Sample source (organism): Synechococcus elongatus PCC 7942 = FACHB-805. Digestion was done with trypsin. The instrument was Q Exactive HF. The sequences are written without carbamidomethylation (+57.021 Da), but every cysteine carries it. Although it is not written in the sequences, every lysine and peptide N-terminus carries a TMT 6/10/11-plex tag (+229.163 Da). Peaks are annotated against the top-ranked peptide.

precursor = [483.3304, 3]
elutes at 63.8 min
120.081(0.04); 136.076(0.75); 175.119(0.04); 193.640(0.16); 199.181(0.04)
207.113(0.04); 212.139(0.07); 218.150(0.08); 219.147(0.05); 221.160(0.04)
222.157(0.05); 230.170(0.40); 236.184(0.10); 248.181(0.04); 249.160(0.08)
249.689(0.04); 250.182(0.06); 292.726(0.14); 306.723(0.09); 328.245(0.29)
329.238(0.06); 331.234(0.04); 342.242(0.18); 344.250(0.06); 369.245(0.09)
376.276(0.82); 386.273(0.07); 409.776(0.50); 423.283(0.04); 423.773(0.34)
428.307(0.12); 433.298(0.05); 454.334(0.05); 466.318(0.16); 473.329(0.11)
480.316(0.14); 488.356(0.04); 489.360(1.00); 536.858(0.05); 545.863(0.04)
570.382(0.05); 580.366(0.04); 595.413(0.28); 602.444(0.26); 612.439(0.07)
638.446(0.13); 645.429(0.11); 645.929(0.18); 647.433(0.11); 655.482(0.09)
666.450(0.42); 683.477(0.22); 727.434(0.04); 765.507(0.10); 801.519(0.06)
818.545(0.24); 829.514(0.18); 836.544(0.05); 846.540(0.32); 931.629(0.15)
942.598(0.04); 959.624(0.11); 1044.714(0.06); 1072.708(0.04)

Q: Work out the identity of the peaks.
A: imm. Y (136.076); b1^2 (193.640); whole tag (230.170); b2^2 (250.182); b3^2 (306.723); b4^2 (342.242); y1 (376.276); b1 (386.273); b5^2 (423.773); b6^2 (480.316); y2 (489.360); b7^2 (536.858); b3-NH3 (595.413); y3 (602.444); b3 (612.439); a4 (655.482); b4-NH3 (666.450); b4 (683.477); y4 (765.507); a5 (818.545); b5-NH3 (829.514); y5 (836.544); b5 (846.540); a6 (931.629); b6-NH3 (942.598); b6 (959.624); a7 (1044.714); b7 (1072.708)

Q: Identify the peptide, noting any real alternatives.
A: RLLAYILK (0.99)

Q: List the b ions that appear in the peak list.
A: b1, b2, b3, b4, b5, b6 and b7.

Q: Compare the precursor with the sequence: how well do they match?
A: Calculation gives m/z 483.3303, hence an error of +0.1 ppm.

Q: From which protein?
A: Small ribosomal subunit protein uS15 (rpsO, Q31KU0), residues 65 to 72.